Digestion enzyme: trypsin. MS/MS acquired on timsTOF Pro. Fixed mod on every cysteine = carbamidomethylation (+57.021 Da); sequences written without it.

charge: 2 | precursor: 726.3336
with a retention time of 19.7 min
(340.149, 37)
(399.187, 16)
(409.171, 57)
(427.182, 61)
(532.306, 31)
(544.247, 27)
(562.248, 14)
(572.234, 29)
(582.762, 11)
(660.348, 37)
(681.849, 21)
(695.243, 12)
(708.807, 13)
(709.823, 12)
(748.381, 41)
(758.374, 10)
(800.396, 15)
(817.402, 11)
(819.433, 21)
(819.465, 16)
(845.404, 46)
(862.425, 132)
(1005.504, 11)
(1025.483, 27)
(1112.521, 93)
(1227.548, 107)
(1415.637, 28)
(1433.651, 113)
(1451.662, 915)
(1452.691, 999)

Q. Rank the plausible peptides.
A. (-17.03)-QIDSYNSEEQKK (firm)

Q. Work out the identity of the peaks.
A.
- prec, 1451.662
- y7, 862.425
- y10, 1227.548
- y9, 1112.521
- b4, 427.182
- b4-H2O, 409.171
- y7-NH3, 845.404
- y6, 748.381
- b3, 340.149
- y4, 532.306
- b5-H2O, 572.234
- y8, 1025.483
- a4, 399.187

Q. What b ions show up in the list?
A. b3 and b4.

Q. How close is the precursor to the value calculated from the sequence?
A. m/z calculated: 726.3361. Resulting error: -3.4 ppm.

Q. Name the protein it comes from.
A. H-2 class I histocompatibility antigen, Q10 alpha chain-like (LOC113086687, A0A6P6NSA0, Carassius auratus), residues 80 to 91; the same sequence is also encoded elsewhere (other genes: 15).